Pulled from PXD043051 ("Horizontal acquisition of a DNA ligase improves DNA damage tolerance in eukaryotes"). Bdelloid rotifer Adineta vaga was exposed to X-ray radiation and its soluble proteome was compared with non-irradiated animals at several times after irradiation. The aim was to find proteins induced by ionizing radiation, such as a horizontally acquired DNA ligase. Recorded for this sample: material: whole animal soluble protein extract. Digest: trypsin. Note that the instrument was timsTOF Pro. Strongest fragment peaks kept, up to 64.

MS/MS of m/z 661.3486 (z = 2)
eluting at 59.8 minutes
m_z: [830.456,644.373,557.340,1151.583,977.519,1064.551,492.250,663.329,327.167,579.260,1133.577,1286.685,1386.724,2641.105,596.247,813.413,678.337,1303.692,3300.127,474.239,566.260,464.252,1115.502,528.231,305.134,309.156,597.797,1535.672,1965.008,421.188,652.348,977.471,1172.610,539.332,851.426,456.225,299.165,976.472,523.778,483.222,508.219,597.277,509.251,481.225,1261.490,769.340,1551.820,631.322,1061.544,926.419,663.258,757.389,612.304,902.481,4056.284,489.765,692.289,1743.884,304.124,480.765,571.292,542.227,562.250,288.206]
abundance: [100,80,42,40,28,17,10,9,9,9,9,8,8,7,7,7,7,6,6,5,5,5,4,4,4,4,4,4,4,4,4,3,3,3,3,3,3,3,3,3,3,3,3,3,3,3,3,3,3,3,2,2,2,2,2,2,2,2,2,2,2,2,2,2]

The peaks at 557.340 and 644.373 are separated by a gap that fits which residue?
The separation is 87.033, consistent with serine (S) at residue mass 87.032.

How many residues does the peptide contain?
The peptide has 12 residues.

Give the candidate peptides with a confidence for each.
AVSSFWSPTALR
Reliability: firm, 99%

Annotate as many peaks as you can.
288.21: y2; 327.17: b4-H2O; 421.19: int. SFW; 464.25: a5; 474.24: b5-H2O; 492.25: b5; 508.22: int. SSFW; 523.78: y9-H2O++; 539.33: y5-H2O; 557.34: y5; 644.37: y6; 652.35: prec-H2O++; 830.46: y7; 977.52: y8; 1064.55: y9; 1133.58: y10-H2O; 1151.58: y10

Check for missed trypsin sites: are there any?
None.

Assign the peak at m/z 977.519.
The peak at m/z 977.519 is the ion y8, which here means the last 8 residues (FWSPTALR), charge 1+.

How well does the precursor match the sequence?
Compared with the calculated m/z (661.3486), the error amounts to 0.0 ppm.